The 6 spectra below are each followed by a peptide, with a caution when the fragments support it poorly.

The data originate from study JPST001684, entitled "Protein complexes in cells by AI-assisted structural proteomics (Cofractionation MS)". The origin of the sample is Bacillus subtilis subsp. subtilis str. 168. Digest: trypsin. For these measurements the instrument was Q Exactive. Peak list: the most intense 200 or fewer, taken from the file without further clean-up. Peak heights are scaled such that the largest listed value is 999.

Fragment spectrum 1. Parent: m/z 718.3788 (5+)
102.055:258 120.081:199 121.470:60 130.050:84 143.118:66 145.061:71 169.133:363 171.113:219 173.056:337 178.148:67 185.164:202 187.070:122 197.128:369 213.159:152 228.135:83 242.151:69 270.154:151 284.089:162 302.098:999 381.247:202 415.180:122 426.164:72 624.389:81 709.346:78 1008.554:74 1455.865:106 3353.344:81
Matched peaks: 624.39 y5, 1008.55 y9, 173.06 b2, 302.10 b3, 415.18 b4, 284.09 b3-18, 145.06 a2, 143.12 int. VA-28, 169.13 int. PV-28, 171.11 int. VA, 185.16 int. IV-28, 187.07 int. GE, 197.13 int. PV, 213.16 int. IV, 228.14 int. LN, 242.15 int. VAA, 381.25 int. APVL, 102.06 Imm-E, 120.08 Imm-F
Candidates:
  DGEIVAAPVLALSLSFDHRMIDGATAQNALNHIK (about even)
Observed mass: 3586.858 Da

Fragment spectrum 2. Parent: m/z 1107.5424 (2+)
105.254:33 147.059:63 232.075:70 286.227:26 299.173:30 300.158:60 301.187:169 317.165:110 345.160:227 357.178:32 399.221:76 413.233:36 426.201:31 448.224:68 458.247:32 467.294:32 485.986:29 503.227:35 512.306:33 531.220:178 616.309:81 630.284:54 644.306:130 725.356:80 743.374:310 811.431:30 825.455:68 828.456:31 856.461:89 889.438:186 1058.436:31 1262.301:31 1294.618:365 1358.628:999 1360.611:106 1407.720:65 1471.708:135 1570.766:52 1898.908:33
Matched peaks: 301.19 y3, 448.22 y4, 889.44 y9, 1358.63 y13, 1471.71 y14, 1570.77 y15, 232.08 b2, 345.16 b3, 531.22 b5, 644.31 b6, 743.37 b7, 856.46 b8, 725.36 b7-18, 147.06 a1, 317.17 a3, 503.23 a5, 616.31 a6, 300.16 int. IGE, 357.18 int. GIGE, 399.22 int. GEIV
Candidates:
  C[+71.0371]GIGEIVIPENEPGSSIM[+15.9949]PGK (highly likely)
Protein: Fumarate hydratase class II (fumC, P07343) | Organism: Bacillus subtilis | Observed mass: 2213.070 Da

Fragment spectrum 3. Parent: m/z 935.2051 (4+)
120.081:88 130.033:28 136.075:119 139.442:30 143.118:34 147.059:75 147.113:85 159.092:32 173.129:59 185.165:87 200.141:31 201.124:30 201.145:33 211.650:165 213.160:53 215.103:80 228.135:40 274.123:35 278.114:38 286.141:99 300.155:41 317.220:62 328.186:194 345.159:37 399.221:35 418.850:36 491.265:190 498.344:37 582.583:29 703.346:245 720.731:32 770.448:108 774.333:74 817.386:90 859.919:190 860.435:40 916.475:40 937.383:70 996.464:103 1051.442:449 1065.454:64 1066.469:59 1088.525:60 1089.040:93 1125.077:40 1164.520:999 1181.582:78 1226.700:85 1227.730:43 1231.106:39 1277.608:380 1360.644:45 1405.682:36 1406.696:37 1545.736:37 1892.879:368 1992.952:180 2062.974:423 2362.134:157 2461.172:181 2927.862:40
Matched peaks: 147.11 y1, 317.22 y3, 491.27 y4, 703.35 y6, 817.39 y7, 859.92 y14^2, 1892.88 y15, 996.46 y16^2, 2062.97 y17, 1088.53 y18^2, 2362.13 y20, 1181.58 y20^2, 2461.17 y21, 1231.11 y21^2, 774.33 b7, 937.38 b8, 1051.44 b9, 1164.52 b10, 1277.61 b11, 185.17 int. IV-28, 200.14 int. NI-28, 213.16 int. IV, 215.10 int. VD, 228.14 int. NI, 274.12 int. VC[+71.0371], 278.11 int. YN, 286.14 int. PST, 300.16 int. DAL, 328.19 int. IVD, 345.16 int. AVC[+71.0371], 399.22 int. IVDA, 120.08 Imm-F, 136.08 Imm-Y, 159.09 Imm-W
Candidates:
  VPSTEEMYNIIVDALAVC[+71.0371]PTDRFWVNPDC[+71.0371]GLK (highly likely)
Protein: 5-methyltetrahydropteroyltriglutamate--homocysteine methyltransferase (metE, P80877) | Organism: Bacillus subtilis | Observed mass: 3736.791 Da

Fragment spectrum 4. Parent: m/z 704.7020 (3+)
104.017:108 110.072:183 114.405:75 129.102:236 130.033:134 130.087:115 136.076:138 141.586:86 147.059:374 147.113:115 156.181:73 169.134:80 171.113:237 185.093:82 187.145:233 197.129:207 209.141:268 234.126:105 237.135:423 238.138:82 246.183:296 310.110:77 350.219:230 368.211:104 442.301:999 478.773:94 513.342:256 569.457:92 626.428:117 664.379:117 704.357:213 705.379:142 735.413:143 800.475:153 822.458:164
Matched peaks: 147.11 y1, 246.18 y2, 442.30 y4, 513.34 y5, 626.43 y6, 800.48 y7, 237.14 b2, 350.22 b3, 664.38 b6, 735.41 b7, 368.21 b7^2, 822.46 b8, 129.10 y1-18, 130.09 y1-17, 209.14 a2, 169.13 int. PV-28, 197.13 int. PV, 110.07 Imm-H, 238.14 b2 isotope
Candidates:
  HVIISNASC[+71.0371]TTNC[+71.0371]LAPVVK (highly likely)
Protein: Glyceraldehyde-3-phosphate dehydrogenase 2 (gapB, O34425) | Organism: Bacillus subtilis | Observed mass: 2111.084 Da

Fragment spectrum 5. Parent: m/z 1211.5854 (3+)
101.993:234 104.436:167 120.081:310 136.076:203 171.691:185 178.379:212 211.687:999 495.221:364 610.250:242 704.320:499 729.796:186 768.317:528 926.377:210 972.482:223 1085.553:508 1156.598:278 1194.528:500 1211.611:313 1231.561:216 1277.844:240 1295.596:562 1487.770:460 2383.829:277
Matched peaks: 495.22 y5, 610.25 y6, 768.32 y8, 1194.53 y12, 1295.60 y13, 972.48 b10, 1085.55 b11, 1156.60 b12, 1487.77 b15, 704.32 y8-64, 120.08 b2-17^2, 136.08 Imm-Y
Candidates:
  RVGSAEETAALAAFLASEEASYITGQQISADGGSM[Oxidation]K (highly likely)
Theoretical neutral mass: 3631.7312 Da | Bond coverage: 9 of 35 | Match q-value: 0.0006 | Protein: NADPH-dependent reductase BacG (bacG, P39644) | Organism: Bacillus subtilis | Observed mass: 3631.734 Da | Residues the ladder does not order: R1-A10, A13-L15, A16-I23, G25-I28, S29-A30, G32-K36

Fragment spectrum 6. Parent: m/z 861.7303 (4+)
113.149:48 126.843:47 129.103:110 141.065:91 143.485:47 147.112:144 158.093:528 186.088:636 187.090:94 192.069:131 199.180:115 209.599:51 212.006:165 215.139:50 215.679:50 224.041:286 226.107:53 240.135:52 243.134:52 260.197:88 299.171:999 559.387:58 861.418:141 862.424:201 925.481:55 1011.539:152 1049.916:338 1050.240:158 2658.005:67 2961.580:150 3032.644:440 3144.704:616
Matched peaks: 147.11 y1, 260.20 y2, 2961.58 y27, 3032.64 y28, 1011.54 y28^3, 186.09 b2, 299.17 b3, 129.10 y1-18, 158.09 a2, 215.14 int. IE-28, 243.13 int. IE, 187.09 b2 isotope
Candidates:
  NAIIATGSRPIELPNFKYSERVLNSTGALALK (about even)
Observed mass: 3442.892 Da